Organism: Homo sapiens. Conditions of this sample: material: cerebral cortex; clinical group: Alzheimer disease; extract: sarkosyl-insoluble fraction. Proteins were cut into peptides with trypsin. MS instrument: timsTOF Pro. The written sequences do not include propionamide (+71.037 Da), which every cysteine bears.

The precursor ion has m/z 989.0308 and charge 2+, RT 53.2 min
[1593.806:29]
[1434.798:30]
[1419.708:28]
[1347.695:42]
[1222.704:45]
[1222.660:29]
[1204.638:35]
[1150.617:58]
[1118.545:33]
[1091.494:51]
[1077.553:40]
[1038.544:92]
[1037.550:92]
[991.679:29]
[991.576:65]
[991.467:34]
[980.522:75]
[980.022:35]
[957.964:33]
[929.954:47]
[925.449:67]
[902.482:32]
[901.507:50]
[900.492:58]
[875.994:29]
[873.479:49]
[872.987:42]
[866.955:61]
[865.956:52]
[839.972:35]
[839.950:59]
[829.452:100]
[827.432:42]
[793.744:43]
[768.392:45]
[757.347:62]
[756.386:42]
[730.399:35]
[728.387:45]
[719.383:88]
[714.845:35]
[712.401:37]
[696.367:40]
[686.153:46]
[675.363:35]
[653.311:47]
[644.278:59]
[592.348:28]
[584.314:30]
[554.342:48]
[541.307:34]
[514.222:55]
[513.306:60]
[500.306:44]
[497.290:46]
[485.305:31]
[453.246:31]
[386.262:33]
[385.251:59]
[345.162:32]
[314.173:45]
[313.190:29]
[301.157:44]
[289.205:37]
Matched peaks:
385.25  y3+ +PLR
513.31  y4+ +Q
829.45  y7+ +TSQ
900.49  y8+ +A
1037.55  y9+ +H
1150.62  y10+ +L
675.36  y12++ +QA
541.31  b5+
756.39  b7+ +SQ
827.43  b8+ +A
1077.55  b10+ +LH
1204.64  y11-NH3+
1419.71  y13-NH3+
865.96  y16-H2O++
728.39  a7+
980.02  precursor-H2O++
980.52  precursor-NH3++
Rank 1: VEALQSQALHATSQQPLR
Estimated confidence: 99%
Mods: none
Chemical formula: C84H141N27O28
Calculated monoisotopic mass: 1976.0439 Da
Share of listed intensity explained: 30%
Backbone bonds with an ion: 9 of 17
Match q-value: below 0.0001
Protein match: Septin-8 (SEPTIN8, Q92599)
Location: 405-422
Neutral mass: 1976.047 Da
Peptide ends: one end was not made by the enzyme